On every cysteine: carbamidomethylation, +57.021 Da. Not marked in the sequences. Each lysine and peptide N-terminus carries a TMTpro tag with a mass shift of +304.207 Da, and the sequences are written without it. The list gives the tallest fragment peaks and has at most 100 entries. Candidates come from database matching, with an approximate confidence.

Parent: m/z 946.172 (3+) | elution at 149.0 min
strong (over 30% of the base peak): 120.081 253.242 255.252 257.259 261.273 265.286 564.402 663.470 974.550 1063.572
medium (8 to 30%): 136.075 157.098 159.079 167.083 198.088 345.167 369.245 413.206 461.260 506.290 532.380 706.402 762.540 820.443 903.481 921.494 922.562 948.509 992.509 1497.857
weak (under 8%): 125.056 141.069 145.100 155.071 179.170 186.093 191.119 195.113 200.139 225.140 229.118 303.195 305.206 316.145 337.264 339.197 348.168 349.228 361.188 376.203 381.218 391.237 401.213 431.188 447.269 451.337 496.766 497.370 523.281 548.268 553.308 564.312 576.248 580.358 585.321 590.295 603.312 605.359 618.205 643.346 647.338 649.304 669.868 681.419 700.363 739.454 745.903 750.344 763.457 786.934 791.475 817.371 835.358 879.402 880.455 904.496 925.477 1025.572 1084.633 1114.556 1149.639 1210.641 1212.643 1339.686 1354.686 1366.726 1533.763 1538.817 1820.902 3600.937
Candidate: NSVTGGTAAFEPSLDYCVVKI
Confidence: secure, 99%
Formula: C114[13C]14H204N26[15N]4O39S
Share of listed intensity explained: 27%
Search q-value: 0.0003
Neutral mass: 2835.494 Da
Residues the ladder does not order: N1-S2, P12-Y16, K20-I21
Explained peaks: y2 564.402, y3 663.470, y4 762.540, y5 922.562, y10 1497.857, b2 506.290, b3 605.359, b4 706.402, b6 820.443, b7 921.494, b9 1063.572, b10 1210.641, b11 1339.686, b7-H2O 903.481, internal-PSLD 413.206, internal-CVVK 791.475, immonium F 120.081, immonium Y 136.075

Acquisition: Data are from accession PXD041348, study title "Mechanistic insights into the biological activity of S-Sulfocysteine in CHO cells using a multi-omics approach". Taxon: Cricetulus griseus. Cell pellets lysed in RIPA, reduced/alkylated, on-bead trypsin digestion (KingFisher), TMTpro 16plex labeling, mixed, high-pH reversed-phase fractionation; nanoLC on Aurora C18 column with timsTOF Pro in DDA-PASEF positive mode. Peptides were produced with trypsin as the protease. Instrument of acquisition: timsTOF Pro.